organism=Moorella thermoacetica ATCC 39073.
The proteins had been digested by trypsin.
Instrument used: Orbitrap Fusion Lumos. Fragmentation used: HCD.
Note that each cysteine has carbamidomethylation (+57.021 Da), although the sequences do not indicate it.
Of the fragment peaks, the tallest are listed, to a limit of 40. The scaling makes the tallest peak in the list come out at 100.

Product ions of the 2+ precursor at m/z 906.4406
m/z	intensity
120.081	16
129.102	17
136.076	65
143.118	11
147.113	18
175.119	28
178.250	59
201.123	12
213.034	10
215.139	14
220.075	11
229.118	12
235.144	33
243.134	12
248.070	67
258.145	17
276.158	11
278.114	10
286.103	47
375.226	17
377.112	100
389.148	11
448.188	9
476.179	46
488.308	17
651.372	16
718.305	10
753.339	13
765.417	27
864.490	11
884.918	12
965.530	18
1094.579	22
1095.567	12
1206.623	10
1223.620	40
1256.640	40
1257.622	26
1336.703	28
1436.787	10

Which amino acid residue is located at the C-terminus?
Lysine, i.e. K.

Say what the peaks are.
y1 +K at 147.113, y2 +E at 276.158, y3 +V at 375.226, y4 +L at 488.308, y5 +Y at 651.372, y6 +N at 765.417, y7 +V at 864.490, y8 +T at 965.530, y9 +E at 1094.579, y10 +E at 1223.620, y11 +I at 1336.703, b2 +SC at 248.070, b3 +E at 377.112, b4 +V at 476.179, b6 +IE at 718.305, y1-H2O at 129.102, y2-H2O at 258.145, a2 at 220.075, a4 at 448.188, TV internal at 201.123, IE-CO internal at 215.139, EV internal at 229.118, IE internal at 243.134, NY internal at 278.114, CEV internal at 389.148, imm. Y at 136.076

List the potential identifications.
SCEVIEETVNYLVEK
Certainty: 99%
Could also be: none found